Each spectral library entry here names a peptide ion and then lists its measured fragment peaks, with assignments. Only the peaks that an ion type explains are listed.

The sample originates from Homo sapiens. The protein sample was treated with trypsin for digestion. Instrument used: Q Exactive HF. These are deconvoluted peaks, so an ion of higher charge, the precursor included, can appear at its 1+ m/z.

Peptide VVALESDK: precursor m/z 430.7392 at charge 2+
147.113 31 [y1]
171.149 100 [a2]
199.144 28 [b2]
262.139 10 [y2]
349.172 24 [y3]
460.203 5 [y4-H2O]
478.214 17 [y4]
591.298 10 [y5]
644.331 6 [y6-H2O]
662.339 79 [y6]
761.403 16 [y7]
Probability correct: 0.99

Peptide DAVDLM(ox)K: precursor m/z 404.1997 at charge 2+
147.113 18 [y1]
159.076 100 [a2]
169.061 3 [b2-H2O]
171.112 3 [internal-AV]
187.071 39 [b2]
187.108 4 [internal-VD-CO]
201.123 9 [internal-DL-CO]
215.103 4 [internal-VD]
229.116 7 [internal-DL]
230.149 18 [y2-CH4SO]
258.145 4 [a3]
261.126 4 [internal-LM(ox)]
276.138 3 [y2-H2O]
286.141 3 [b3]
294.147 29 [y2]
328.185 12 [internal-VDL]
343.234 17 [y3-CH4SO]
376.152 8 [internal-DLM(ox)]
407.233 22 [y3]
458.261 42 [y4-CH4SO]
475.222 3 [internal-VDLM(ox)]
522.258 42 [y4]
557.330 40 [y5-CH4SO]
621.327 18 [y5]
628.365 2 [y6-CH4SO]
Probability correct: 0.99

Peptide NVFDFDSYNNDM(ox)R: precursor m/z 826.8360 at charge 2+
175.119 18 [y1]
186.124 100 [a2]
214.119 33 [b2]
258.156 20 [y2-CH4SO]
322.154 15 [y2]
361.187 8 [b3]
601.269 5 [y5-CH4SO]
665.269 5 [y5]
851.360 28 [y7-CH4SO]
915.364 21 [y7]
1030.383 9 [y8]
1113.458 16 [y9-CH4SO]
1177.472 6 [y9]
1228.487 18 [y10-CH4SO]
1375.555 27 [y11-CH4SO]
1439.555 5 [y11]
Probability correct: 0.99

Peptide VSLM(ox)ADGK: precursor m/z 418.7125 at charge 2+
147.113 38 [y1]
159.112 51 [a2]
169.098 10 [b2-H2O]
186.123 12 [y2-H2O]
187.108 27 [b2]
204.134 52 [y2]
293.664 8 [y6-CH4SO^2]
319.161 18 [y3]
325.664 10 [y6^2]
334.105 12 [internal-M(ox)AD]
348.160 14 [internal-SLM(ox)]
390.197 36 [y4]
473.236 39 [y5-CH4SO]
537.232 51 [y5]
586.319 47 [y6-CH4SO]
650.320 28 [y6]
673.349 100 [y7-CH4SO]
737.350 81 [y7]
Probability correct: 0.99